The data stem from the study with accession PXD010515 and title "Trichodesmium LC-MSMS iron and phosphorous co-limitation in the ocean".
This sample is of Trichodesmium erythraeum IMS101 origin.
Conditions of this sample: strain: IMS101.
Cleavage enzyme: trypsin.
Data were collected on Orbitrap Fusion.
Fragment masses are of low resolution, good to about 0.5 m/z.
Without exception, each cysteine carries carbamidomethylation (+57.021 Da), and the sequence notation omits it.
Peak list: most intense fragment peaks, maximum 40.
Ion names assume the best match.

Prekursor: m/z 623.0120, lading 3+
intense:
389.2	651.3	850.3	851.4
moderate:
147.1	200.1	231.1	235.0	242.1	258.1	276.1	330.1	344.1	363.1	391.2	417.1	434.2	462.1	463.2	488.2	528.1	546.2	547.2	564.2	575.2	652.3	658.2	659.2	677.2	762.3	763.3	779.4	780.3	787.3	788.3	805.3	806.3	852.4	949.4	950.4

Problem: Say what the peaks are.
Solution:
m/z 850.3: y7
m/z 851.4: y7 13C
m/z 651.3: y5
m/z 389.2: y3
m/z 949.4: y8
m/z 779.4: y6
m/z 805.3: b7
m/z 488.2: y4
m/z 762.3: y6-17
m/z 575.2: b5
m/z 950.4: y8 13C
m/z 652.3: y5 13C
m/z 659.2: b6-17
m/z 242.1: b2
m/z 276.1: y2
m/z 788.3: b7-17
m/z 780.3: y6 13C
m/z 787.3: b7-18
m/z 258.1: y2-18
m/z 806.3: b7 13C
m/z 658.2: b6-18
m/z 763.3: y6-17 13C
m/z 147.1: y1

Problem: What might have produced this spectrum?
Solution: LQSFVTEIVAQYVIEK
Assignment confidence: 0.99

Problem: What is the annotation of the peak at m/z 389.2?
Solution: m/z 389.2: y3, the last 3 residues (IEK), charge 1+.

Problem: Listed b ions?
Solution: b2, b5 and b7.

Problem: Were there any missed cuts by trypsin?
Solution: The peptide contains none.

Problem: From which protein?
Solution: peptidylprolyl isomerase (Tery_3559, Q10YN0), residues 29 to 44.